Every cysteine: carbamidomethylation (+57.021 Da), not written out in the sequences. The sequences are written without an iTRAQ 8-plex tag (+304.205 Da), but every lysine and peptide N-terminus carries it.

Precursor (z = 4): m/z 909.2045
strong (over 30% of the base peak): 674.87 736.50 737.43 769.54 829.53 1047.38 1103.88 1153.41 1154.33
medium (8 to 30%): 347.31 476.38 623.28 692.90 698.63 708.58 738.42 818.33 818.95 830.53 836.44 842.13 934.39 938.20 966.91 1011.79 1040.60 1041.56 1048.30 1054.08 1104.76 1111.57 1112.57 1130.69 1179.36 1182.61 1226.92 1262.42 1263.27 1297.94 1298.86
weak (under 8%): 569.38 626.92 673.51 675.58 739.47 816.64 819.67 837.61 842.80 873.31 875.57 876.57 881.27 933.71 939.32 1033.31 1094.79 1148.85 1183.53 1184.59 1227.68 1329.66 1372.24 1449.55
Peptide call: SKDVVDYSEENFAIVFAAM[Oxidation]GVNM[Oxidation]ETAR (99%)
Chemical formula: C144[13C]14H249N39[15N]2O52S2; Calculated monoisotopic mass: 3632.7952 Da; Precursor mass error: -1.7 ppm; Bond coverage: 16 of 26; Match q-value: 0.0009; Protein: V-type proton ATPase subunit B, brain isoform (Atp6v1b2, P62815); Neutral mass: 3632.789 Da; Order not shown by the fragments: S1-V5, S8-E9, E10-F12, M19-G20, T25-R27
Peak annotations:
| m/z | ion |
|---|---|
| 347.31 | y3 |
| 476.38 | y4 |
| 623.28 | y5 |
| 737.43 | y6 |
| 836.44 | y7 |
| 1040.60 | y9 |
| 1111.57 | y10 |
| 1182.61 | y11 |
| 1329.66 | y12 |
| 569.38 | b5++ |
| 626.92 | b6++ |
| 708.58 | b7++ |
| 816.64 | b9++ |
| 1011.79 | b12++ |
| 1047.38 | b13++ |
| 1103.88 | b14++ |
| 1153.41 | b15++ |
| 1226.92 | b16++ |
| 1262.42 | b17++ |
| 1297.94 | b18++ |
| 1449.55 | b21++ |
| 875.57 | y8-H2O |
| 876.57 | y8-NH3 |
| 1094.79 | b14-H2O++ |
| 738.42 | y6 isotope |
| 837.61 | y7 isotope |
| 1041.56 | y9 isotope |
| 1112.57 | y10 isotope |
| 1183.53 | y11 isotope |

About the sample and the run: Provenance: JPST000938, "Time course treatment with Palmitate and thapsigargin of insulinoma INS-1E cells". Organism(s): Rattus rattus. The sample: material: INS-1E insulinoma cells; strain: INS-1E. Digestion enzyme: trypsin. Recorded with CID fragmentation (instrument: LTQ Orbitrap Velos). Fragments were measured at unit resolution, so match them within 0.5 m/z.